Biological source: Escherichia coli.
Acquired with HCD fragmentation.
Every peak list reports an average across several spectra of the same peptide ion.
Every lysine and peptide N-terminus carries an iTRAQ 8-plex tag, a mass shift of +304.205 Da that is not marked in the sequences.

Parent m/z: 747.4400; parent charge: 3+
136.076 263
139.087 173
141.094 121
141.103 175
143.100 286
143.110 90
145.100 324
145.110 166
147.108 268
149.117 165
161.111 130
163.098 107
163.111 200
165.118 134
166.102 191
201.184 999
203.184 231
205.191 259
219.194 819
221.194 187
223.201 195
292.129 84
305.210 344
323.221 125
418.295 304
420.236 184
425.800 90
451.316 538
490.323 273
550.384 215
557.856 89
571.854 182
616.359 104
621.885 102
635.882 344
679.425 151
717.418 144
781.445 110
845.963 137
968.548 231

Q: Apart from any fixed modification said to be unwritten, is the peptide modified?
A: No, none to report.

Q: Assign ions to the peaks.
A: 451.316 is y1 +K, 550.384 is y2 +V, 679.425 is y3 +E, 418.295 is b1 +L, 425.800 is b2++ +K, 490.323 is b3++ +E, 571.854 is b4++ +Y, 635.882 is b5++ +Q, 717.418 is b6++ +Y, 781.445 is b7++ +Q, 845.963 is b8++ +E, 136.076 is immonium Y, 305.210 is intact tag

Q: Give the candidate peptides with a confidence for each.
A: LKEYQYQEVK
Probability: 99%

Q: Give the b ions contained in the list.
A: b1, b2, b3, b4, b5, b6, b7 and b8.